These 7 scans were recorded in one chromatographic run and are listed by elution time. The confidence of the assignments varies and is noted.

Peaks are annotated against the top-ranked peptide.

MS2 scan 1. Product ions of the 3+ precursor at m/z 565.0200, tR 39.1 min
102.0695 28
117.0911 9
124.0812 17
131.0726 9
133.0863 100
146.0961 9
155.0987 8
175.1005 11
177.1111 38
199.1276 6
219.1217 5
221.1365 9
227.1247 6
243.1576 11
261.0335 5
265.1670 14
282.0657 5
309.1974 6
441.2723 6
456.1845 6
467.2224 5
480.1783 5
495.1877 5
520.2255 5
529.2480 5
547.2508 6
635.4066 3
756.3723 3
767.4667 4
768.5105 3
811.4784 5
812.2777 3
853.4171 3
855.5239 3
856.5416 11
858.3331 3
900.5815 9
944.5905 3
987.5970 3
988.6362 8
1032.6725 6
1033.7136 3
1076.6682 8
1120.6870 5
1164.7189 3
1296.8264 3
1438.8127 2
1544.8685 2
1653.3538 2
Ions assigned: none
Shortlist: none found

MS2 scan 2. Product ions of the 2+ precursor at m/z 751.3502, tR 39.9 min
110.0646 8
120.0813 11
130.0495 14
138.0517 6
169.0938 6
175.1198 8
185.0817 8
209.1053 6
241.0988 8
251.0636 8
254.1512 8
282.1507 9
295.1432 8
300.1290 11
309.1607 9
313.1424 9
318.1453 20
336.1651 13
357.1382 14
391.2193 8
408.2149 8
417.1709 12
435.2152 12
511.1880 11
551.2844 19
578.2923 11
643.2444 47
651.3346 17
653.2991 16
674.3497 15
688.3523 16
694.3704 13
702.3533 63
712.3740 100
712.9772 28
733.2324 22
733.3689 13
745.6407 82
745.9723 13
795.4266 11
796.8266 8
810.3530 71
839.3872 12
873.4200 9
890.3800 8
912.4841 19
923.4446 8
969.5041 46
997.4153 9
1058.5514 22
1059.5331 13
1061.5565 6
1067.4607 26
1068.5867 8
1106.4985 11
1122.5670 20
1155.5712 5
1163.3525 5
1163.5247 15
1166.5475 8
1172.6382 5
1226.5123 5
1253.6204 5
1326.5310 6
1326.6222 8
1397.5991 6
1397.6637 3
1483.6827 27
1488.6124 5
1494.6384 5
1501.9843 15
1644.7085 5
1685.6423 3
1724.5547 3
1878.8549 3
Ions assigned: none
Shortlist: unassigned

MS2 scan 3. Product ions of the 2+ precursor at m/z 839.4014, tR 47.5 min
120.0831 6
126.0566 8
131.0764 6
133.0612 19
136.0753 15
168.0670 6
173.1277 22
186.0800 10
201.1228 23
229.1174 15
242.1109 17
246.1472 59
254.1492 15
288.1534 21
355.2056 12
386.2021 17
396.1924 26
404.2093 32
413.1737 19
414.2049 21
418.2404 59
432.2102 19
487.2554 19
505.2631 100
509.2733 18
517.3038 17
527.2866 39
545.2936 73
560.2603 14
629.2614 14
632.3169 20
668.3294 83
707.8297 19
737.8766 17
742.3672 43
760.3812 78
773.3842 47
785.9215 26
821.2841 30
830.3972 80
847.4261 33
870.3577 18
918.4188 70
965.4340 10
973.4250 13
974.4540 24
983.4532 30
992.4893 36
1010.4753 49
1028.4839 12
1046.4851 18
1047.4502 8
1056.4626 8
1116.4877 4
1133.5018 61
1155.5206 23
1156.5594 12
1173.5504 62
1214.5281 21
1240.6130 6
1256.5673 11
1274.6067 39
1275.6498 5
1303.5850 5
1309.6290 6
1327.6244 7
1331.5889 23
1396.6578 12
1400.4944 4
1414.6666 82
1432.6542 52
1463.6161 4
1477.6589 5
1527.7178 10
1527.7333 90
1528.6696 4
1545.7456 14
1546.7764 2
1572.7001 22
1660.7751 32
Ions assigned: none
Shortlist: none found

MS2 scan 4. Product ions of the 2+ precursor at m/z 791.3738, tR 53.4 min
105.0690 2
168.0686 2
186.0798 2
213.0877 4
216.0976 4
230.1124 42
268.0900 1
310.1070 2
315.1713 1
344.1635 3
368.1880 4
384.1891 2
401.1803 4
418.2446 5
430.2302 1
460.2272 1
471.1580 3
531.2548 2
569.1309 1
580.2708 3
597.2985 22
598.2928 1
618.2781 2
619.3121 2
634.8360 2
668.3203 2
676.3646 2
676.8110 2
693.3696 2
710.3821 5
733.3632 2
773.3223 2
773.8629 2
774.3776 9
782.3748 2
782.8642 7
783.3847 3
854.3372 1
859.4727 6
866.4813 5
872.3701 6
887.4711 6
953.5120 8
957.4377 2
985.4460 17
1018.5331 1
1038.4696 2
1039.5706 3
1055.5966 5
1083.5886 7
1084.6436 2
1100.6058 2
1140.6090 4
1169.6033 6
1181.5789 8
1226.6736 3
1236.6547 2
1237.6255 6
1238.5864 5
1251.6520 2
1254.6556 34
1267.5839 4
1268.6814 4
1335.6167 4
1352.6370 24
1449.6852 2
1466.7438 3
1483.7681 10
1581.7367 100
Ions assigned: none
Shortlist: unknown

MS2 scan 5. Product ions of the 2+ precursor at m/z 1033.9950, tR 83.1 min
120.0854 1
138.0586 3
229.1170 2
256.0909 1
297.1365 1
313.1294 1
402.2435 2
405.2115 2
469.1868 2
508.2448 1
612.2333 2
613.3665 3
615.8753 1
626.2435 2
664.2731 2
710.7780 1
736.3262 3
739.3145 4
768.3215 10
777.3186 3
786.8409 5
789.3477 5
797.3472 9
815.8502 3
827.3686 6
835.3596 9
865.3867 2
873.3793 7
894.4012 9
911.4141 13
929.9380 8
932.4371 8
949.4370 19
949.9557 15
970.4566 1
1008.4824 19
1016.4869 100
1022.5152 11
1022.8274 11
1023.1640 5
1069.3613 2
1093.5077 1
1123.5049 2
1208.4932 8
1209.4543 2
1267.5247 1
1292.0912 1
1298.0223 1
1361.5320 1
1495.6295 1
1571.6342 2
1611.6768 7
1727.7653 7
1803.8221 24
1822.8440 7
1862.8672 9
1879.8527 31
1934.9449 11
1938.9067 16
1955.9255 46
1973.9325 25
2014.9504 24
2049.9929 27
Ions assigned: none
Shortlist: unassigned

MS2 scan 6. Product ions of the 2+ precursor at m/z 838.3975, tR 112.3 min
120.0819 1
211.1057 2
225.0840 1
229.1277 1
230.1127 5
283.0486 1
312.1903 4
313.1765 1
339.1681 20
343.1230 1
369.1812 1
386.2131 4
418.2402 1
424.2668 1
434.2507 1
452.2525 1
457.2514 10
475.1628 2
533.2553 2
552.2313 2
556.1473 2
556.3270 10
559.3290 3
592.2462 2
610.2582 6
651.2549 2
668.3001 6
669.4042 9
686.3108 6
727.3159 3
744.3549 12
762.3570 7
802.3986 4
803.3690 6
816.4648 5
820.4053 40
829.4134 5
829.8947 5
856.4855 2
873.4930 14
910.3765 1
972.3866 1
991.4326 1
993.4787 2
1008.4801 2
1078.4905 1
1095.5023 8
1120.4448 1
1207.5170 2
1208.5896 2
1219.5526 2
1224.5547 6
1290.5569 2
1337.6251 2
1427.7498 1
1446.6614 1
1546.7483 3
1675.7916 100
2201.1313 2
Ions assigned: none
Shortlist: unidentified

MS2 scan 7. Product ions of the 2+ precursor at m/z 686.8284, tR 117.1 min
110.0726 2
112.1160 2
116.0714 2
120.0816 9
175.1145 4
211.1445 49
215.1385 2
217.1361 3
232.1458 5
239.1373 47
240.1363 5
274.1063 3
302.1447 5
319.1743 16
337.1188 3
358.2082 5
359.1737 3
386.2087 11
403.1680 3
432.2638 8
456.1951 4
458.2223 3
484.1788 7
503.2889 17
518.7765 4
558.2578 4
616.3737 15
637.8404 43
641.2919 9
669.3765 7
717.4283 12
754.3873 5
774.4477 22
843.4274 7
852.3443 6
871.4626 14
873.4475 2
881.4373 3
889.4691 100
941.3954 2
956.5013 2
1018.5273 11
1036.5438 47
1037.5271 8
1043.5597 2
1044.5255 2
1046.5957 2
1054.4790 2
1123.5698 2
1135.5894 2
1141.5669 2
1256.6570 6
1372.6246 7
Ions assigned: none
Shortlist: no peptide assigned

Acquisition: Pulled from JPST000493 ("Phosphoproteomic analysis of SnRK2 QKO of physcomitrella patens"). Sample conditions: organism: Physcomitrella patens. The proteins underwent trypsin digestion. Tandem mass spectra were obtained on TripleTOF 5600.